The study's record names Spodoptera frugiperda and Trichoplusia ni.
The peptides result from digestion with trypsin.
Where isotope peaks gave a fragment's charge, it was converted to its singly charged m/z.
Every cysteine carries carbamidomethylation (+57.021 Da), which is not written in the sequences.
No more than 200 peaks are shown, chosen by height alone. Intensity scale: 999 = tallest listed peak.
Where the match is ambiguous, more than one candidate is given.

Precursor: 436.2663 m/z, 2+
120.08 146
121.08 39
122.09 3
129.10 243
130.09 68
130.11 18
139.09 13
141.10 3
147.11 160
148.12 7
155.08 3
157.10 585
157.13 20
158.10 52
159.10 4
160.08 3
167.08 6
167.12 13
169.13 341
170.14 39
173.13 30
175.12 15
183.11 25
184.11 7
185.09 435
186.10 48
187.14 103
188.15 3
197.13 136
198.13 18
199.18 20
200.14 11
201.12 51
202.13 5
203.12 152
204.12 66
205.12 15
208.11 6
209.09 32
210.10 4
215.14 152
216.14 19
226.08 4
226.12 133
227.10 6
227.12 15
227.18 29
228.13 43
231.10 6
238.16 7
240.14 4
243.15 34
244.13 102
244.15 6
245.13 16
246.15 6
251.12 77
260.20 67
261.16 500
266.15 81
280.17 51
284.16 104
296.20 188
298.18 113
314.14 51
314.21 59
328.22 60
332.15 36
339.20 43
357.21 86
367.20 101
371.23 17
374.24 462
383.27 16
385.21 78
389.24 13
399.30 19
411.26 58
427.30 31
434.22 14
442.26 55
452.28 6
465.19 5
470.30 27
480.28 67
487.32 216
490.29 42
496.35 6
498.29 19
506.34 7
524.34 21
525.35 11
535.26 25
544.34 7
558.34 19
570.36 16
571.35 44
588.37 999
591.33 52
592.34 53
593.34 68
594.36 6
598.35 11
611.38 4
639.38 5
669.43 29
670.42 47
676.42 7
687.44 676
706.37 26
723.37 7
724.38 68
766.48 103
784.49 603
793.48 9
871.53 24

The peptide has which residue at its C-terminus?
Residue: lysine (K).

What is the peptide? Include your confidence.
SPVTILNK (prob. 99%)

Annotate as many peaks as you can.
m/z 129.10: y1-H2O
m/z 130.09: y1-NH3
m/z 130.11: y1-H2O 13C
m/z 147.11: y1
m/z 148.12: y1 13C
m/z 157.10: a2
m/z 158.10: a2 13C
m/z 167.08: b2-H2O
m/z 169.13: internal PV-CO
m/z 170.14: internal PV-CO 13C
m/z 173.13: internal VT-CO
m/z 183.11: internal VT-H2O
m/z 185.09: b2
m/z 186.10: b2 13C
m/z 187.14: internal TI-CO
m/z 188.15: internal TI-CO 13C
m/z 197.13: internal PV
m/z 198.13: internal PV 13C
m/z 199.18: internal IL-CO
m/z 200.14: internal LN-CO
m/z 201.12: internal VT
m/z 202.13: internal VT 13C
m/z 215.14: internal TI
m/z 216.14: internal TI 13C
m/z 227.18: internal IL
m/z 228.13: internal LN
m/z 243.15: y2-H2O
m/z 244.13: y2-NH3
m/z 245.13: y2-NH3 13C
m/z 261.16: y2
m/z 266.15: b3-H2O
m/z 280.17: internal PVT-H2O
m/z 284.16: b3
m/z 296.20: internal VTI-H2O
m/z 298.18: internal PVT
m/z 314.21: internal VTI
m/z 328.22: internal TIL
m/z 357.21: y3-NH3
m/z 367.20: b4-H2O
m/z 374.24: y3
m/z 385.21: b4
m/z 411.26: internal PVTI
m/z 427.30: internal VTIL
m/z 470.30: y4-NH3
m/z 480.28: b5-H2O
m/z 487.32: y4
m/z 498.29: b5
m/z 570.36: y5-H2O
m/z 571.35: y5-NH3
m/z 588.37: y5
m/z 611.38: b6
m/z 669.43: y6-H2O
m/z 687.44: y6
m/z 766.48: y7-H2O
m/z 784.49: y7
m/z 871.53: parent

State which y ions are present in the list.
y1, y2, y3, y4, y5, y6 and y7.